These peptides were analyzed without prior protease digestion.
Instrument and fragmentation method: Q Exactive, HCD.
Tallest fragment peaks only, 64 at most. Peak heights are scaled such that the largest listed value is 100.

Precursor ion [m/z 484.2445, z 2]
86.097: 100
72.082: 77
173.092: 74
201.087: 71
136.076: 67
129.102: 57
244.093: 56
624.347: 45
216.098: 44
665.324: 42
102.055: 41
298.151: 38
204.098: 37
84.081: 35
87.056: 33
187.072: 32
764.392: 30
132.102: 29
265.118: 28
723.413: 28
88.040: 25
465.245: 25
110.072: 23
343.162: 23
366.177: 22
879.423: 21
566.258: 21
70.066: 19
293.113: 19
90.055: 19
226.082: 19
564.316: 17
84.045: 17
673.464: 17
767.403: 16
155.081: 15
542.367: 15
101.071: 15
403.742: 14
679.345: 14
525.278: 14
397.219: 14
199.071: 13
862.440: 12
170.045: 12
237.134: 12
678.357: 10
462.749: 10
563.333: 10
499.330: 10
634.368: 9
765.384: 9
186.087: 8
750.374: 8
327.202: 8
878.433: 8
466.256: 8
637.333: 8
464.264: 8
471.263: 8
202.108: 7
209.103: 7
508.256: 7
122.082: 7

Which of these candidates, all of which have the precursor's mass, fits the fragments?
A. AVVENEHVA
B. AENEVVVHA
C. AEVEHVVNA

C
Counting the matched b and y ions gives 2 for A, 4 for B and 8 for C.

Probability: 0.99
Labelled peaks: 72.08 imm. V, 84.05 imm. E-H2O, 87.06 imm. N, 90.06 y1, 102.06 imm. E, 110.07 imm. H, 173.09 a2, 186.09 y2-H2O, 187.07 y2-NH3, 201.09 b2, 204.10 y2, 366.18 internal VEH, 465.25 internal VEHV, 566.26 b5, 637.33 a6, 665.32 b6, 750.37 y7-NH3, 764.39 b7, 767.40 y7, 878.43 b8, 879.42 y8-NH3